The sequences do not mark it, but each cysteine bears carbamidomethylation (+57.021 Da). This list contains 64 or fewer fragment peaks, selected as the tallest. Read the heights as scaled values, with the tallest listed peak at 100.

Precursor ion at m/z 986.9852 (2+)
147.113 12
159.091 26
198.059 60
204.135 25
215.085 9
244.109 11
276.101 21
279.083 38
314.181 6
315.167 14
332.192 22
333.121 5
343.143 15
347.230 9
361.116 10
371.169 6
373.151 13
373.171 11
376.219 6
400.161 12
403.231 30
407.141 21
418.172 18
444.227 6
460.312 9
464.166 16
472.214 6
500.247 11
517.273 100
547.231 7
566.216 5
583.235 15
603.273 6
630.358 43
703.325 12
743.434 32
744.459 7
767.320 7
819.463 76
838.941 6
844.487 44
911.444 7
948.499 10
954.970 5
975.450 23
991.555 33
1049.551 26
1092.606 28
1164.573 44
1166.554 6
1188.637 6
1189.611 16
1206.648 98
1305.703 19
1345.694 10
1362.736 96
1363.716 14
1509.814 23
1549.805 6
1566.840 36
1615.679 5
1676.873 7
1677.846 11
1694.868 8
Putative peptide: MM[Oxidation]QGFGVNTFTLINAQGK - 65% / M[Oxidation]MQGFGVNTFTLINAQGK - 35%
Localization is not certain.
Source protein: Catalase (SMACR_04557, A0A8S8ZIV8); Protein's organism: Sordaria macrospora
Ion assignments (first sequence): 147.113 [y(1)], 204.135 [y(2)], 215.085 [b(2)-CH4SO], 276.101 [M[Oxidation]Q internal], 279.083 [b(2)], 314.181 [y(3)-H2O], 315.167 [y(3)-NH3], 332.192 [y(3)], 333.121 [M[Oxidation]QG internal], 343.143 [b(3)-CH4SO], 371.169 [NAQG internal], 400.161 [b(4)-CH4SO], 403.231 [y(4)], 407.141 [b(3)], 464.166 [b(4)], 500.247 [y(5)-NH3], 517.273 [y(5)], 547.231 [b(5)-CH4SO], 630.358 [y(6)], 703.325 [b(7)-CH4SO], 743.434 [y(7)], 767.320 [b(7)], 838.941 [y(16)-H2O^2], 844.487 [y(8)], 991.555 [y(9)], 1092.606 [y(10)], 1188.637 [y(11)-H2O], 1189.611 [y(11)-NH3], 1206.648 [y(11)], 1305.703 [y(12)], 1345.694 [y(13)-NH3], 1362.736 [y(13)], 1509.814 [y(14)], 1549.805 [y(15)-NH3], 1566.840 [y(15)], 1676.873 [y(16)-H2O], 1677.846 [y(16)-NH3], 1694.868 [y(16)]

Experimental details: The sample under study is from Sordaria macrospora. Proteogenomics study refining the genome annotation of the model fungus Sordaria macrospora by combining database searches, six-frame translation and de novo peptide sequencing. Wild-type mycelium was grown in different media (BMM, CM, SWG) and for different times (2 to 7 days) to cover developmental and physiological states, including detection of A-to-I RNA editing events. Sample details: strain: R19027 (wild type); genotype: wild type; genome: PRJNA391581; material: mycelium; time: 7 days; medium: BMM liquid medium; method: trypsin digestion, pH 8. Digestion enzyme: trypsin.